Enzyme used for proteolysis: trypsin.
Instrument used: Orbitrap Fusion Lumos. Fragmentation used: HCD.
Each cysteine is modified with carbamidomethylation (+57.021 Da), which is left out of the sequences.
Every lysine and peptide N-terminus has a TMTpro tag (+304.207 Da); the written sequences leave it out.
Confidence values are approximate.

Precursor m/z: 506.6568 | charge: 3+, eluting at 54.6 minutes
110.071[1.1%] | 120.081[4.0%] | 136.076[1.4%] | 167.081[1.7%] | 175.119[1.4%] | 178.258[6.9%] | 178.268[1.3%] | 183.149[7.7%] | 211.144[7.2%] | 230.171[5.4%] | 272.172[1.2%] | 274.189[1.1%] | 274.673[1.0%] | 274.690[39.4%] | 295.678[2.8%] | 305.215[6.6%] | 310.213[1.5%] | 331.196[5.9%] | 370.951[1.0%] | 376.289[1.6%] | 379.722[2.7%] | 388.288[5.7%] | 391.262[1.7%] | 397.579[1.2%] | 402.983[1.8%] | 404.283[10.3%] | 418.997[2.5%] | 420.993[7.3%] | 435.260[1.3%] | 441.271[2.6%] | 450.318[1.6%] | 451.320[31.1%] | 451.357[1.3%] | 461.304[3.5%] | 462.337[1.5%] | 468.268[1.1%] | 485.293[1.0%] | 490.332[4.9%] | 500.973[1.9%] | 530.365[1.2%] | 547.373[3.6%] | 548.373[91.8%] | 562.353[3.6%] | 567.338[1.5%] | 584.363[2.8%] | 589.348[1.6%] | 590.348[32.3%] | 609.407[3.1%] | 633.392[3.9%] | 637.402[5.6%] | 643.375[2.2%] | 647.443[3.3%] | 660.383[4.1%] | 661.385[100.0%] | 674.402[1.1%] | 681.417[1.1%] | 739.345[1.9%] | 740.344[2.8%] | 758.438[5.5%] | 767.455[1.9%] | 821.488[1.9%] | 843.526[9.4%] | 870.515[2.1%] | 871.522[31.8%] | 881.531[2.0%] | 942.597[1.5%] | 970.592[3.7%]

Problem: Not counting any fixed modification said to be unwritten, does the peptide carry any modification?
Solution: No reportable modification.

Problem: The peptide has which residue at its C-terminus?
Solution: The residue is lysine (K).

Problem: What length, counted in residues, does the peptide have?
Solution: 9 amino acid residues.

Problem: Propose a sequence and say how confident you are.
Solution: VGEAPLVPK, 0.99

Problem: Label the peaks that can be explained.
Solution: b4 (661.385) | y2 (548.373) | y2++ (274.690) | b3 (590.348) | b6 (871.522) | y1 (451.320) | b1 (404.283) | a6 (843.526) | internal-PL-CO (183.149) | internal-PL (211.144) | whole tag (305.215) | b5 (758.438) | a4 (633.392) | b7 (970.592) | a3 (562.353) | b2 (461.304) | y3 (647.443) | b4-H2O (643.375) | a1 (376.289) | a7 (942.597) | y6+++ (310.213) | y2-H2O (530.365)